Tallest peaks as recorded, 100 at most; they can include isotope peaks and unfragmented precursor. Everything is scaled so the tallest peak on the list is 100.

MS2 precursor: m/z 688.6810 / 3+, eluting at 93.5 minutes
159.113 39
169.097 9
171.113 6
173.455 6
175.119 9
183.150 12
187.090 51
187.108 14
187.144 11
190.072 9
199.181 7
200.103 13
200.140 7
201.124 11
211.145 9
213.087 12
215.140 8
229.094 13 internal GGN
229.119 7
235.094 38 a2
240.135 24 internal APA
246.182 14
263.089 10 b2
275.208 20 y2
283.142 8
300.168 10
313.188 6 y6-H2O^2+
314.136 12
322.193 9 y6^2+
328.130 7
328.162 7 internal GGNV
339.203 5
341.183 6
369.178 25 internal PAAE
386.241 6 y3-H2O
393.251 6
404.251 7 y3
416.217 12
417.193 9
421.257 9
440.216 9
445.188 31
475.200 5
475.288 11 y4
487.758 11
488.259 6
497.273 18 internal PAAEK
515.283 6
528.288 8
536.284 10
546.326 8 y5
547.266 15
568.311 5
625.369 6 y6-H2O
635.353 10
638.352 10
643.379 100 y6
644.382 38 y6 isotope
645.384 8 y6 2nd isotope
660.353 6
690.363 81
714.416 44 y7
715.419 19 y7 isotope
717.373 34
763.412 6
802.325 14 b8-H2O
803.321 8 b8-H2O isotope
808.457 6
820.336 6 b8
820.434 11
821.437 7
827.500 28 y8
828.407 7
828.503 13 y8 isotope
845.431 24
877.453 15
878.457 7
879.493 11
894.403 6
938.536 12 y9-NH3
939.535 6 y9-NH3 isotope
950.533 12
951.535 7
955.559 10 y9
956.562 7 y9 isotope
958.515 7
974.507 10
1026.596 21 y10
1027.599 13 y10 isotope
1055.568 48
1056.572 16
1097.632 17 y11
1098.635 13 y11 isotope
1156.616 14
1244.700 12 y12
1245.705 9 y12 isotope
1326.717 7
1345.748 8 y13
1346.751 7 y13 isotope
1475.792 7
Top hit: MMGGNVETFAAQLAPAAEKK (0.99)
Formula: C89H146N24O28S2
Calculated mass: 2063.0180 Da
Intensity explained: 43%
Bonds covered: 13 of 19
Protein: Trigger factor (tig, Q8R5Z2)
Position in protein: 334-353
Protein's organism: Fusobacterium nucleatum
Neutral mass: 2063.021 Da
Stretches of unproven order: G3-E7

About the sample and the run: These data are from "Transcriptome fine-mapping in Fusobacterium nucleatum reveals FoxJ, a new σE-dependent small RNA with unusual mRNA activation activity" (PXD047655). The material is from Fusobacterium nucleatum subsp. nucleatum ATCC 23726. Sample details: strain: ATCC 23726; material: cells; genome: NZ_CP028109.1. Enzyme used for proteolysis: trypsin. Mass spectrometer Orbitrap Fusion, fragmentation HCD.